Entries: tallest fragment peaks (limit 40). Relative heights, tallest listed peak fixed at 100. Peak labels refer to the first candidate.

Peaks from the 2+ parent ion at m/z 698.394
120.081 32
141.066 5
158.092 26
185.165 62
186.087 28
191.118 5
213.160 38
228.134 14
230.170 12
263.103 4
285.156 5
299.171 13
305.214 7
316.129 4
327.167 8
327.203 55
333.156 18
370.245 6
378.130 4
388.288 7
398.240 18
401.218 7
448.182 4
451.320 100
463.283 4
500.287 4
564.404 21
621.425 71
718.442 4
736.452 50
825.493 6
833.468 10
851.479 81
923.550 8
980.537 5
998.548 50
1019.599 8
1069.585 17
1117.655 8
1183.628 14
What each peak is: y1 = 451.320, y2 = 564.404, y3 = 621.425, y4 = 736.452, y5 = 851.479, y6 = 998.548, y7 = 1069.585, y8 = 1183.628, b2 = 213.160, b3 = 327.203, b4 = 398.240, y4-H2O = 718.442, y5-H2O = 833.468, y6-H2O = 980.537, a2 = 185.165, a4 = 370.245, int(NA-CO) = 158.092, int(NA) = 186.087, int(IN) = 228.134, int(FD) = 263.103, int(INA) = 299.171, int(NAF) = 333.156, int(FDD) = 378.130, int(NAFD) = 448.182, immonium F = 120.081, tag ion = 305.214
Peptide call: VINAFDDGLK(tmtpro) (confidence 0.99)
Mods: a TMTpro tag on K10
Monoisotopic mass: 1394.7730 Da
Explained intensity: 89%
Bonds covered: 8 of 9

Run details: Source species: Rattus norvegicus. The enzyme used for digestion was trypsin. These spectra were measured on Q Exactive HF.